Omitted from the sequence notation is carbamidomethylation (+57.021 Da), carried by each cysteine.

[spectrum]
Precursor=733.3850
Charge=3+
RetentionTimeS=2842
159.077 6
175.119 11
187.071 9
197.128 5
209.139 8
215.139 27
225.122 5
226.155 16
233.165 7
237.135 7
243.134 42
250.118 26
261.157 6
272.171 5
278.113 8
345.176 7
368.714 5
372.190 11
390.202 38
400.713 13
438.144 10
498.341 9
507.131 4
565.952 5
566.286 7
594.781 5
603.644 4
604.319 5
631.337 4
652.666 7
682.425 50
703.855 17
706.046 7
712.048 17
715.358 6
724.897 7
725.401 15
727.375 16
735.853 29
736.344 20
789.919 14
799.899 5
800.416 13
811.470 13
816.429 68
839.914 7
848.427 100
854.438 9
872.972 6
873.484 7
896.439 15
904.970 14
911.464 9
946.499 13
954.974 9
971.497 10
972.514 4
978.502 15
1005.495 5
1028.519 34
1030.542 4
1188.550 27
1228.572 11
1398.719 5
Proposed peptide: ELFLPKPVEETDQPM[Oxidation]RPR - strong
PTMs: oxidation on M15
Formula: C97H156N26O30S
Mass error: +5.9 ppm
Intensity explained: 58%
Backbone bonds with an ion: 8 of 17
Precursor neutral mass: 2197.133 Da
Order taken from the database: E1-L2, P7-D12, Q13-R16
Peak identities:
848.427  y14 2+
816.429  y14-CH4SO 2+
243.134  b2
390.202  b3
735.853  y12 2+
215.139  a2
703.855  y12-CH4SO 2+
712.048  precursor-CH4SO 3+
727.375  precursor-H2O 3+
226.155  int PK
978.502  y16 2+
904.970  y15 2+
400.713  y6 2+
946.499  y16-CH4SO 2+
800.416  y6
372.190  b3-H2O
175.119  y1
954.974  b16-H2O 2+
233.165  int LF-CO
839.914  y14-NH3 2+
652.666  y16 3+
872.972  y15-CH4SO 2+
261.157  int LF
799.899  y13 2+
225.122  b2-H2O
1398.719  b12
197.128  int PV
368.714  y6-CH4SO 2+
272.171  y2
603.644  y15 3+
Probably co-isolated: NYCGCEPSPLLR, 2+, precursor 733.33. Ions: b2 278.113, b3 438.144, y4 498.341, y6 682.425, y7 811.470, y8 971.497, y9 1028.519, y10 1188.550

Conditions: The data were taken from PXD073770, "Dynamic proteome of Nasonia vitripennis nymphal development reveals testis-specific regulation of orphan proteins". The sample material stems from Nasonia vitripennis. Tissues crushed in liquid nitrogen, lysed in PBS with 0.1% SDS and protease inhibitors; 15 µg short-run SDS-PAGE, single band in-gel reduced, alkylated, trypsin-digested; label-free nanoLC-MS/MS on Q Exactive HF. Proteins were subjected to digestion with trypsin. Data acquired on Q Exactive HF.